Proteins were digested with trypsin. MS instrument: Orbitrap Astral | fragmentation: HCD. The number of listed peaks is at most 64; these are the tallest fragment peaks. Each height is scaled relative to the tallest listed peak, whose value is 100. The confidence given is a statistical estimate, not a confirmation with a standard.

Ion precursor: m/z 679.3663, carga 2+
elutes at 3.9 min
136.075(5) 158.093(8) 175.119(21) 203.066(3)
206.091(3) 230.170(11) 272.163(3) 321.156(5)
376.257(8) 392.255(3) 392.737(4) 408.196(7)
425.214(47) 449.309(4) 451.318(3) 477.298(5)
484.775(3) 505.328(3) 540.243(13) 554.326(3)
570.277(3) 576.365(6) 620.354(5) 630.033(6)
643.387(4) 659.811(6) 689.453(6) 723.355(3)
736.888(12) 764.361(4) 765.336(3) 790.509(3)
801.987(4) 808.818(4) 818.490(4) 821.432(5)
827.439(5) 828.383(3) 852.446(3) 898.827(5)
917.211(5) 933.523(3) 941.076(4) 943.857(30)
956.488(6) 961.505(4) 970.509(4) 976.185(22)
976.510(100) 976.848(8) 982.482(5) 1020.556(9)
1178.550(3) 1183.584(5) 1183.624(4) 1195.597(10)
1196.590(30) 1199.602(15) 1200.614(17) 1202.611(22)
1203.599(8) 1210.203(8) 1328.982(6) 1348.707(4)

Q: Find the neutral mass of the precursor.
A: Computed: 1356.718 Da. Method: (m/z − 1.00728) × 2.

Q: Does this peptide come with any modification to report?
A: The answer is yes: a TMTpro tag on the N-terminus.

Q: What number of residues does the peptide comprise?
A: The peptide has 9 residues.

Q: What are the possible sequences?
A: [TMTpro]-ATVLEDSYR
Probability: 0.99

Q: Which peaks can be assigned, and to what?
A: y3 425.214 | y1 175.119 | y4 540.243 | b7 1020.556 | y1-NH3 158.093 | b1 376.257 | b4 689.453 | b3 576.365 | imm(Y) 136.075 | y2-NH3 321.156 | b2 477.298 | y8 982.482 | a2 449.309 | y6-H2O 764.361 | b8 1183.624 | b5 818.490 | b6 933.523 | y6-NH3 765.336

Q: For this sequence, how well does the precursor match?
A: Calc. m/z 679.3678, error -2.2 ppm.

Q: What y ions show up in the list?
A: y1, y3, y4 and y8.